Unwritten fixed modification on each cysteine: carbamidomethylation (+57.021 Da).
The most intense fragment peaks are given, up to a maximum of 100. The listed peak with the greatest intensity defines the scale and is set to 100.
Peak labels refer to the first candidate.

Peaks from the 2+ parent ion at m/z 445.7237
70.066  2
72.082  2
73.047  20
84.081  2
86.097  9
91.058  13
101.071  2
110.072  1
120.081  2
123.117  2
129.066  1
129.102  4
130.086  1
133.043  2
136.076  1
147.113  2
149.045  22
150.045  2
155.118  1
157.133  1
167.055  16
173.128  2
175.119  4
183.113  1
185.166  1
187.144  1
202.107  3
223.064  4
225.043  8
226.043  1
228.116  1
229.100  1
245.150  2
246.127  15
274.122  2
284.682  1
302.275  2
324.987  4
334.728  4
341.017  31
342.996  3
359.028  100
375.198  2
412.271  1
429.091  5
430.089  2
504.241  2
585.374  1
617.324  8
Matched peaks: 86.097 [imm L/I], 133.043 [a1], 175.119 [y1], 246.127 [a2], 274.122 [b2], 375.198 [y3], 504.241 [y4], 617.324 [y5]
Match: CILEAER [0.90]
PTMs: only the fixed ones | Formula: C36H63N11O13S | Theoretical neutral mass: 889.4328 Da | Mass error: +0.1 ppm | Explained intensity: 14% | Bonds covered: 4 of 6 | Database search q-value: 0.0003 | Species: Ectocarpus siliculosus | Neutral mass: 889.433 Da

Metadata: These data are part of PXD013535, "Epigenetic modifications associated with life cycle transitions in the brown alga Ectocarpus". Source organism: Ectocarpus siliculosus. Recorded for this sample: strain: Ec32; material: histones from isolated nuclei; extract: acid-extracted histones, SDS-PAGE gel band, protease digest. enzyme=trypsin. Measured on Q Exactive HF-X (HCD).